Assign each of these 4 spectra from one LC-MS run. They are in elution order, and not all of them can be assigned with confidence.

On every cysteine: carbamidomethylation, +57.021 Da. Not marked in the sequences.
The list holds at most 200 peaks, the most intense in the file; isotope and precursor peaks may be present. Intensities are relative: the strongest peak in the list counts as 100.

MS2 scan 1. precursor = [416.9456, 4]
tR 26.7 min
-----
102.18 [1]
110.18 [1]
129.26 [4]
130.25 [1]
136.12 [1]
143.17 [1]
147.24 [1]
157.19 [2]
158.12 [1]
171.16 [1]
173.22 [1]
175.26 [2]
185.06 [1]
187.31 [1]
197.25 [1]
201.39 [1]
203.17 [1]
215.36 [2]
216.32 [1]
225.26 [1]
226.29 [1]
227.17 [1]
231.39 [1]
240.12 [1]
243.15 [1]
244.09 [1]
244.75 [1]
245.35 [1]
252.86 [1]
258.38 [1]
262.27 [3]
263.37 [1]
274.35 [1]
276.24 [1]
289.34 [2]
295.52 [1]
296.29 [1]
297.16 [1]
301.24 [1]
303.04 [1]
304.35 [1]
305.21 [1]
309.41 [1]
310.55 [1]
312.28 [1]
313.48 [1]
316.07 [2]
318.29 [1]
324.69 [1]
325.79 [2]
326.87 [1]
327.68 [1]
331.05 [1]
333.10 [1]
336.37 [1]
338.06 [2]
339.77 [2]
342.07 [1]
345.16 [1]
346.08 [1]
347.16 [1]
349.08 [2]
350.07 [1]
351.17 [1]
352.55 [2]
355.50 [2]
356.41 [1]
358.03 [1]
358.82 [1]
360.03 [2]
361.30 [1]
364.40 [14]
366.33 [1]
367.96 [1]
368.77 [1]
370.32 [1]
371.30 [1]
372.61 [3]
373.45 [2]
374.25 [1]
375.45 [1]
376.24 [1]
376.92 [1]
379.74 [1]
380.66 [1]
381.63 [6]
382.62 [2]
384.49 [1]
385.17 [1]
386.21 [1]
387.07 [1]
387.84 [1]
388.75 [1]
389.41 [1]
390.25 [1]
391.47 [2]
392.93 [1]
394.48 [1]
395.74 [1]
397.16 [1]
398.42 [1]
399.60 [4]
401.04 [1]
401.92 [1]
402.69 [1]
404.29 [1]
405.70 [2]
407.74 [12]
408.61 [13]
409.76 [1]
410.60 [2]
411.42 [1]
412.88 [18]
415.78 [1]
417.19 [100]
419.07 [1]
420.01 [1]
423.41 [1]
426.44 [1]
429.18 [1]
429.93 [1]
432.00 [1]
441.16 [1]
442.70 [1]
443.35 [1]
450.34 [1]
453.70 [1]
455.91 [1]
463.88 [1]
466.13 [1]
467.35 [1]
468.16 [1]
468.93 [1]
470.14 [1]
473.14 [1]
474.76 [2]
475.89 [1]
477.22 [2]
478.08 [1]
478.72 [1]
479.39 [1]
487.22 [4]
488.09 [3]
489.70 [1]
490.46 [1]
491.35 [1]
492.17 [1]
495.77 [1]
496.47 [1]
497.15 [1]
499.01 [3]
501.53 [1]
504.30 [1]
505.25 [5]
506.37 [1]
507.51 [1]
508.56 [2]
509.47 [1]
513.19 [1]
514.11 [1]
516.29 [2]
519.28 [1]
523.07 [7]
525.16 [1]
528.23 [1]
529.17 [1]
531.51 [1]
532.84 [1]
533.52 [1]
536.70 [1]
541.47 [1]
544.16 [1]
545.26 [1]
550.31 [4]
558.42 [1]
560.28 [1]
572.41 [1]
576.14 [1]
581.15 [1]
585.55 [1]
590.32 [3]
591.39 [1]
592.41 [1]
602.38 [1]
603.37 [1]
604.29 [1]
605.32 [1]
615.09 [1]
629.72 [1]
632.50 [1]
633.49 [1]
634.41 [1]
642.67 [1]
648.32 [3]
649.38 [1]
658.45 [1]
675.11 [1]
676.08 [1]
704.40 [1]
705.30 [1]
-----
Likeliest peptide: EEGNQDQTGSLTQTR isolated at M+1 (high) or QDHCKPSHAVNESR (very low)
More than one peptide fits the precursor and some of the fragments.
Theoretical neutral mass: 1662.7445 Da | Species: Mus musculus | Order not shown by the fragments: E1-G3, N4-T8, S10-L11, T12-T14
Matched peaks, assuming the first: 381.63 y(7)++, 505.25 y(4)+, 316.07 b(3)+, 157.19 y(1)-H2O+, 175.26 y(1)+, 705.30 y(6)+, 506.37 y(4)+ iso1

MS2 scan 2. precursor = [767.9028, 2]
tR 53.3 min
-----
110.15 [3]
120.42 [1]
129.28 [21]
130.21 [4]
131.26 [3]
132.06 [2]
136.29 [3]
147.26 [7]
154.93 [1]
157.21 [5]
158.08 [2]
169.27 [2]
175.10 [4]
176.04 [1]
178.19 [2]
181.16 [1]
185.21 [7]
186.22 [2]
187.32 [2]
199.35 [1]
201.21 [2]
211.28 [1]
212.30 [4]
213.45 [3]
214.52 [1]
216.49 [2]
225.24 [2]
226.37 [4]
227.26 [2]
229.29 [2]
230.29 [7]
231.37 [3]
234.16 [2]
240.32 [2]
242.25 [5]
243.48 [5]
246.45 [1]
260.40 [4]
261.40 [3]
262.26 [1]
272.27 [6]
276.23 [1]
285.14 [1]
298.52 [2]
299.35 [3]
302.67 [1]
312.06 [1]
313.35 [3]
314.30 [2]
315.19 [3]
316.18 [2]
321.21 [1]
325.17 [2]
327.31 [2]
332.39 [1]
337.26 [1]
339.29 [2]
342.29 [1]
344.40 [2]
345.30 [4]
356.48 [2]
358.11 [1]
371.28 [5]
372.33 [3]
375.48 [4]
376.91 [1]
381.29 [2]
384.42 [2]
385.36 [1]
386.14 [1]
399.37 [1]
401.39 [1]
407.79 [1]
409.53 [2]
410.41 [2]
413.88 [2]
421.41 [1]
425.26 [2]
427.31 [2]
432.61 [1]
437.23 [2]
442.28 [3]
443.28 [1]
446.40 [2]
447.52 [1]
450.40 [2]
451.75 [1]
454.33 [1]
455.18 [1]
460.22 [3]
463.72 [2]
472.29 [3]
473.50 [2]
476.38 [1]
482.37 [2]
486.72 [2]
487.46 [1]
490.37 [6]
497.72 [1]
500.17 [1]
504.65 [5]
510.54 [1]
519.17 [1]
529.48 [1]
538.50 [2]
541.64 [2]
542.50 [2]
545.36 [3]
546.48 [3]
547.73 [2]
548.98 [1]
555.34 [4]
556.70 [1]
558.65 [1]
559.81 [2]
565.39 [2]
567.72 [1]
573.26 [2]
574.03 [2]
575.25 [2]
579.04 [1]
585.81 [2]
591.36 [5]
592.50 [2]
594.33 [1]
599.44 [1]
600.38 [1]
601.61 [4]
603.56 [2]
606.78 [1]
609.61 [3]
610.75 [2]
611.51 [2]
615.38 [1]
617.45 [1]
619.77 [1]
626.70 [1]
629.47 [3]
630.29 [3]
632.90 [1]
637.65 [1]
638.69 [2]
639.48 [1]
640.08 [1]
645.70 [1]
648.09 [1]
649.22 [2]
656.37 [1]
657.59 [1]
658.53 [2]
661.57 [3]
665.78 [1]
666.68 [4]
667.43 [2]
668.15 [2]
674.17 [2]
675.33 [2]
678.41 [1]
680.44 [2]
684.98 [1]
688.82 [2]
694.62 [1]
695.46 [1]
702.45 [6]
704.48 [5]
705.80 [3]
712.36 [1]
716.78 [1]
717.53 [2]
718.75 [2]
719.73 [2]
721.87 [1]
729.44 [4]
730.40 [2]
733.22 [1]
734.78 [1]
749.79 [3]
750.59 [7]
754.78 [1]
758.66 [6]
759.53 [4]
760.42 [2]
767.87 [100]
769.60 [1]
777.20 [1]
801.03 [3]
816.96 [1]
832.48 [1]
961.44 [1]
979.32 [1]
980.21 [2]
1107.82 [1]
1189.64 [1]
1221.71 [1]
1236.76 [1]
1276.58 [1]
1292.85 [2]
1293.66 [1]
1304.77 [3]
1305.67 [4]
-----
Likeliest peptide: TKDDLEQLTTEIK isolated at M+1 (moderate) or TKDDLEQ(deam)LTTEIK (very low)
A deamidated peptide is hard to tell from a heavier isotope of the unmodified one.
Species: Mus musculus
Matched peaks, assuming the first: 129.28 y(1)-H2O+, 147.26 y(1)+, 230.29 b(2)+, 490.37 y(4)+, 702.45 b(6)+, 758.66 precursor-H2O++, 591.36 y(5)+, 242.25 y(2)-H2O+, 704.48 y(6)+, 260.40 y(2)+, 555.34 b(5)-H2O+, 345.30 b(3)+, 212.30 b(2)-H2O+, 545.36 a(5)+, 460.22 b(4)+, 442.28 b(4)-H2O+, 1304.77 y(11)+, 592.50 y(5)+ iso1, 327.31 b(3)-H2O+, 1189.64 y(10)+

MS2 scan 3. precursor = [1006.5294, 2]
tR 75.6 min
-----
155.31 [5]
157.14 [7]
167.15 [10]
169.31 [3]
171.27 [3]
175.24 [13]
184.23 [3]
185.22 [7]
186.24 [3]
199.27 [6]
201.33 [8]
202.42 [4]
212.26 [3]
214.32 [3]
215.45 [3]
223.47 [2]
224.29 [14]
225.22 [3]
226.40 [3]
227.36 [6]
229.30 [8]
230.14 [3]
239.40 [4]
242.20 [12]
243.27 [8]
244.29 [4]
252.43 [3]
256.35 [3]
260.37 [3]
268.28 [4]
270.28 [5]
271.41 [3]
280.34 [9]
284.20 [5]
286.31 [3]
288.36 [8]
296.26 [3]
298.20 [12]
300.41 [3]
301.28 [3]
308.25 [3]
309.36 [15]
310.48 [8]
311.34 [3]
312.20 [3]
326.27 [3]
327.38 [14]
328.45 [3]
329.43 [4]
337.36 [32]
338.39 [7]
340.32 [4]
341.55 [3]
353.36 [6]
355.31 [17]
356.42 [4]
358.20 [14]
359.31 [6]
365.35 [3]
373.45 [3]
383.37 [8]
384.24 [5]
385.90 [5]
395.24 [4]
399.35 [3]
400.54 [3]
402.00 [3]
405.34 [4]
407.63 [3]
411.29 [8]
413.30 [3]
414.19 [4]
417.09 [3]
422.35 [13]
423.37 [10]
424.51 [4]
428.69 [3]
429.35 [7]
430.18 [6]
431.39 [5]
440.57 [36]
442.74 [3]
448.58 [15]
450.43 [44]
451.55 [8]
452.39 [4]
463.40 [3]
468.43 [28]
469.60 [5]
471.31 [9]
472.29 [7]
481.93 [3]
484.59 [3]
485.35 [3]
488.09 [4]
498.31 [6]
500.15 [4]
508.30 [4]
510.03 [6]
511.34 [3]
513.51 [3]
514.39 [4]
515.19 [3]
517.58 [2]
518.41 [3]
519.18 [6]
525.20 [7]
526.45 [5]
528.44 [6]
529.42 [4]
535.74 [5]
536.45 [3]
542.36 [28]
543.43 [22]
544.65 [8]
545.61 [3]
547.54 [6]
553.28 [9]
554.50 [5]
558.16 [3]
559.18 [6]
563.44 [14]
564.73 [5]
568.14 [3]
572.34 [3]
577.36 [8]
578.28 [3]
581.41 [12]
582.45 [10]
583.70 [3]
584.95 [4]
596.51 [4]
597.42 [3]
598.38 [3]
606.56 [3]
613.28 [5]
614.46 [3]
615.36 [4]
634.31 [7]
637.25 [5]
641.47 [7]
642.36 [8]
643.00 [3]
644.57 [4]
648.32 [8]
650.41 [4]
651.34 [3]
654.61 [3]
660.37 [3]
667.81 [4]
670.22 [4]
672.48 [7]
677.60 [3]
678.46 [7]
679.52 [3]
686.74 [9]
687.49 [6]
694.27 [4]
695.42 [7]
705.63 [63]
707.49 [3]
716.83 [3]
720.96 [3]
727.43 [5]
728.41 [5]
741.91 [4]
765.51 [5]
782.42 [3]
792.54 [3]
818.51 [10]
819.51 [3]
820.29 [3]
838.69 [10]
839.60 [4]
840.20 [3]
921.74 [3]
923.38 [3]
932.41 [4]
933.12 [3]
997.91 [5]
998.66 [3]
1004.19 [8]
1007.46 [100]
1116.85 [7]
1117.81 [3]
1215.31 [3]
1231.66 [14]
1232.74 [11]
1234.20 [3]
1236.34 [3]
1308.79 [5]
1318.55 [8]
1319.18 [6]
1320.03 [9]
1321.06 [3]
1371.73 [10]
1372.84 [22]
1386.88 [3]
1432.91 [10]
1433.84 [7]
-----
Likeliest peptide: DLELAVPGTYDPN(deam)QPIIR (low) or DLELAVPGTYDPNQ(deam)PIIR (very low)
The peaks do not settle the modification site.
Matched peaks, assuming the first: 542.36 b(5)+, 358.20 b(3)+, 175.24 y(1)+, 1371.73 y(12)+, 838.69 y(7)+, 471.31 b(4)+, 383.37 y(3)-H2O+, 229.30 b(2)+, 288.36 y(2)+, 641.47 b(6)+, 157.14 y(1)-H2O+, 498.31 y(4)+, 270.28 y(2)-H2O+, 514.39 a(5)+, 839.60 y(7)+ iso1

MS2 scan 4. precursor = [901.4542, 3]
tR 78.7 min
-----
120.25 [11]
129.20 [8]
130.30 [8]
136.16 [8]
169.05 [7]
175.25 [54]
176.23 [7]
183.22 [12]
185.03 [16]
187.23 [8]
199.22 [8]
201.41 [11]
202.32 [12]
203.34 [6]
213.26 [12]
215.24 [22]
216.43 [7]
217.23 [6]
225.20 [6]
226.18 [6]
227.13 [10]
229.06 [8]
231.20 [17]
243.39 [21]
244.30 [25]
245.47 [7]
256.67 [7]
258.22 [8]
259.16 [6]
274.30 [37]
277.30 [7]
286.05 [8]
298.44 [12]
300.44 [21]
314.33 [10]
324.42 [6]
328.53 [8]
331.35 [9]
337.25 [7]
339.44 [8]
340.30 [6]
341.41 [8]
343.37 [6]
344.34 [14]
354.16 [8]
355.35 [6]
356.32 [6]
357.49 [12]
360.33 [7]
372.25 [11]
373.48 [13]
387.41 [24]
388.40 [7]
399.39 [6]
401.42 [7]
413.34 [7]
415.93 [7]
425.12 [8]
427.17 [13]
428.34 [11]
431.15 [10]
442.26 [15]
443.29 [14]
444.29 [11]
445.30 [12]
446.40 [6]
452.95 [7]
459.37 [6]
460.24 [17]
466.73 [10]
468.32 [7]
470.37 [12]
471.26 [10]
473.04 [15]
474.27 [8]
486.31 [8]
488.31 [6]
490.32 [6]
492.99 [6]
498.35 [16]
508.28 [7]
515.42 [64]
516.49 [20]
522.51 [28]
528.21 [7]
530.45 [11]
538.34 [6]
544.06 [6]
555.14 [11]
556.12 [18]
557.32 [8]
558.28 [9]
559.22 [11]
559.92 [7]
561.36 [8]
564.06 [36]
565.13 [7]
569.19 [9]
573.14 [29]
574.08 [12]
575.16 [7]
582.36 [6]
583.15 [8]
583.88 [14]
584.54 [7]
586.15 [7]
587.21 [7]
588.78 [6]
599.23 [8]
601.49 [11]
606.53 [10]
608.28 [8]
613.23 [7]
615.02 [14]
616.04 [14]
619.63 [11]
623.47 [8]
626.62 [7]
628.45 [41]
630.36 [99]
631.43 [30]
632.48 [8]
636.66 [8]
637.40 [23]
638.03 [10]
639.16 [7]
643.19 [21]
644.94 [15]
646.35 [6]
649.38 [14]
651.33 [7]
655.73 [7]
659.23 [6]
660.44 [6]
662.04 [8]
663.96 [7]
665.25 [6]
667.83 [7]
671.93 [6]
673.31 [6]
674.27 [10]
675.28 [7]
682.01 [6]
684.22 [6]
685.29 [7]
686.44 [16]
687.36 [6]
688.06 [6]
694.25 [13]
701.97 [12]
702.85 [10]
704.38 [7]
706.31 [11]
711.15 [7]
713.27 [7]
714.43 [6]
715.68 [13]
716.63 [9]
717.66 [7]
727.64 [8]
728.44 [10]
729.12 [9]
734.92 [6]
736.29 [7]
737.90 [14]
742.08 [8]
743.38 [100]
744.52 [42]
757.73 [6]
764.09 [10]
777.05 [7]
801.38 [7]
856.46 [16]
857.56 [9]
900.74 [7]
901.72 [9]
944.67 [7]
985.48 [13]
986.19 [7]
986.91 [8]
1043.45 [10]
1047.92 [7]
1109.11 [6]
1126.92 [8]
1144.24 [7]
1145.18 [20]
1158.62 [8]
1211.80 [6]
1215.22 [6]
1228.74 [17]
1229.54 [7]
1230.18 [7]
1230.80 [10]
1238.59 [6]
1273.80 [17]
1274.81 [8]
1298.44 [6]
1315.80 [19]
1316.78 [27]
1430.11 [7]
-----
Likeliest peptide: LEDKDDLDVTELSNEELLDQLVR isolated at M+1 (high)
Theoretical neutral mass: 2700.3341 Da | Species: Mus musculus | Order not shown by the fragments: L1-E2, D3-K4, D6-D8, T10-E11, N14-L17
Matched peaks: 743.38 y(6)+, 630.36 y(5)+, 515.42 y(4)+, 175.25 y(1)+, 744.52 y(6)+ iso1, 628.45 b(11)-H2O++, 274.30 y(2)+, 564.06 b(10)-H2O++, 631.43 y(5)+ iso1, 522.51 b(9)++, 387.41 y(3)+, 637.40 b(11)++, 215.24 a(2)+, 516.49 y(4)+ iso1, 1315.80 y(11)+, 1228.74 y(10)+, 473.04 b(8)++, 615.02 y(10)++, 601.49 b(5)+, 486.31 b(4)+, 1230.18 y(21)++, 468.32 b(4)-H2O+, 1229.54 y(10)+ iso1, 388.40 y(3)+ iso1, 225.20 b(2)-H2O+

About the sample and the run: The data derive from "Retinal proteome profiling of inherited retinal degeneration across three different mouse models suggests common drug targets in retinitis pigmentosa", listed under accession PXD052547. In terms of species, the sample is from Mus musculus. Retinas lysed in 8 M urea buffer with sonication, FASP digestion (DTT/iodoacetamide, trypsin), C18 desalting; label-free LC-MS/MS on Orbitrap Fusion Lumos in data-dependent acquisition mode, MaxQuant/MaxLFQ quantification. Recorded for this sample: material: retina; genotype: RhoP23H/WT heterozygous; health: retinitis pigmentosa model (autosomal dominant). Cleaved with trypsin. How were the spectra acquired? On Orbitrap Fusion Lumos, using HCD. Fragment masses are of low resolution, good to about 0.5 m/z.